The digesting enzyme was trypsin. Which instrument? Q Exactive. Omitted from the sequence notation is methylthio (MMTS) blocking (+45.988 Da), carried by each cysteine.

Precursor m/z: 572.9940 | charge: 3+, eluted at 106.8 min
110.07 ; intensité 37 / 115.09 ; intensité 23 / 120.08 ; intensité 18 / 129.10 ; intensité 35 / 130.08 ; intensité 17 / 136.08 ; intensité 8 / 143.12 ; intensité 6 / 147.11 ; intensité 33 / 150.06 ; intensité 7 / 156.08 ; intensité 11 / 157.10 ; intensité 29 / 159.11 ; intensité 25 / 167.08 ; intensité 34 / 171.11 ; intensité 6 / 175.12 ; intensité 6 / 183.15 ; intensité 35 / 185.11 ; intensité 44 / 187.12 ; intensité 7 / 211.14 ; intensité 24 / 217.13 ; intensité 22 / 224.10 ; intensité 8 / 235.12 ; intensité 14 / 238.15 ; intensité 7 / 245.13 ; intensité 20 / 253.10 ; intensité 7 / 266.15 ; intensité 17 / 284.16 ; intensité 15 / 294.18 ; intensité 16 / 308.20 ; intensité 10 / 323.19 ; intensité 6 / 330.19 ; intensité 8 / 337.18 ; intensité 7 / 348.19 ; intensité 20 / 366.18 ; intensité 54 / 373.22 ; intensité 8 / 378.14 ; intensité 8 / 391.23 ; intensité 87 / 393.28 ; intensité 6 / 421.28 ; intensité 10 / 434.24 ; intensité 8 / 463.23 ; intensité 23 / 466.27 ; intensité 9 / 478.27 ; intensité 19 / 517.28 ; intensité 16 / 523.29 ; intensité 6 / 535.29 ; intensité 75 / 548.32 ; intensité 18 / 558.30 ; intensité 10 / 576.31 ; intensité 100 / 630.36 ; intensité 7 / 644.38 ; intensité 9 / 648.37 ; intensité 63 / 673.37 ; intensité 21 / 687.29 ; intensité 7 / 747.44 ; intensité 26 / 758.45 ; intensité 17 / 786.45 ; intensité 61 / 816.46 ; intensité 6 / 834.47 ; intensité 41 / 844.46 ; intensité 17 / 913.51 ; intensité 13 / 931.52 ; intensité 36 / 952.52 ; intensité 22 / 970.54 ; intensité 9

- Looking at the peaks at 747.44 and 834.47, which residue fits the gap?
  The gap is 87.03, which matches serine (S), residue mass 87.03.

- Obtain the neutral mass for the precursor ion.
  1715.960 Da, where the mass equals 3 times (m/z − 1.00728).

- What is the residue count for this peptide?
  A total of 16 residues.

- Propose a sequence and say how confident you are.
  LDHPLPLPSVLGSPFK, near certain, 99%

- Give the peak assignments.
  imm H at 110.07, imm F at 120.08, y1-H2O at 129.10, LG-CO internal at 143.12, y1 at 147.11, LG internal at 171.11, PL-CO internal at 183.15, PL internal at 211.14, PF-CO internal at 217.13, HP internal at 235.12, PF internal at 245.13, PSV-H2O internal at 266.15, PSV internal at 284.16, y2 at 294.18, PLP internal at 308.20, b6 2+ at 337.18, b3 at 366.18, y3-H2O at 373.22, y3 at 391.23, PLPL internal at 421.28, b4 at 463.23, y9 2+ at 466.27, y4 at 478.27, y5-H2O at 517.28, y5 at 535.29, a5 at 548.32, b5-H2O at 558.30, b5 at 576.31, y6-H2O at 630.36, y6 at 648.37, b6 at 673.37, y7 at 747.44, a7 at 758.45, b7 at 786.45, y8-H2O at 816.46, y8 at 834.47, y9-H2O at 913.51, y9 at 931.52, b9-H2O at 952.52, b9 at 970.54